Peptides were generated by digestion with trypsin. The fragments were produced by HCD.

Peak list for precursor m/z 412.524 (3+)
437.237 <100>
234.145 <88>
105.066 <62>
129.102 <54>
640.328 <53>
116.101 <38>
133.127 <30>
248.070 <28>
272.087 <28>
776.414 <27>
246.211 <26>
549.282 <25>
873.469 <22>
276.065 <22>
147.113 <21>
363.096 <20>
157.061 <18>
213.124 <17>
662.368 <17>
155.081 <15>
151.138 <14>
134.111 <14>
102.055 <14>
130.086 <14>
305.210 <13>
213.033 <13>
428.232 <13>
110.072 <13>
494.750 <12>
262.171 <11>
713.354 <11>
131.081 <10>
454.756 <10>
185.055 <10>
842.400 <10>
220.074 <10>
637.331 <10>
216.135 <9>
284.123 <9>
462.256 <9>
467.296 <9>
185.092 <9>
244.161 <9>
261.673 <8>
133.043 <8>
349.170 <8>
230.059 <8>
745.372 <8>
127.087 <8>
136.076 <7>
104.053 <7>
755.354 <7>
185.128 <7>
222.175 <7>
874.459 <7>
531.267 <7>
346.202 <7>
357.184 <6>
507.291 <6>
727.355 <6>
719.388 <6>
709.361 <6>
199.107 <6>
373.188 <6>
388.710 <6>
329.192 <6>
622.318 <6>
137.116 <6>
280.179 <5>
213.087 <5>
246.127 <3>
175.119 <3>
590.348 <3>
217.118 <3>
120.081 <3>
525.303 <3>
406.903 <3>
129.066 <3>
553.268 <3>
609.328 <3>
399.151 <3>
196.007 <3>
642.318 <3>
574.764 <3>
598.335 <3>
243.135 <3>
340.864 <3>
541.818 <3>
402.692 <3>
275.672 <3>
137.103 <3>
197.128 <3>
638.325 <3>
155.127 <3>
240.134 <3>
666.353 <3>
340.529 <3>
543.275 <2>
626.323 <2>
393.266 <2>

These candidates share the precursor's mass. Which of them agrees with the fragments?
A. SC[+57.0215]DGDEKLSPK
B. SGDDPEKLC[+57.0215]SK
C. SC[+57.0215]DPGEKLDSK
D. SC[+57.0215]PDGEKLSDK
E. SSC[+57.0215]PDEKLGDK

The answer is C, SC[+57.0215]DPGEKLDSK. The matched b and y ions number 8 for A, 4 for B, 14 for C, 10 for D and 2 for E.

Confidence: confident
Labelled peaks:
y8(2+)	437.237
y2	234.145
y1-H2O	129.102
int. PGEKLD	640.328
b2	248.070
y7	776.414
y8	873.469
y1	147.113
b3	363.096
Imm-E	102.055
y1-NH3	130.086
y8-H2O(2+)	428.232
y9(2+)	494.750
a2	220.074
y2-H2O	216.135
int. PGE	284.123
y4	462.256
Imm-C(cam)	133.043
y3	349.170
b2-H2O	230.059
y6	719.388
y7(2+)	388.710
y5	590.348
y2-NH3	217.118
int. PGEKL	525.303
int. DPGE	399.151
y10(2+)	574.764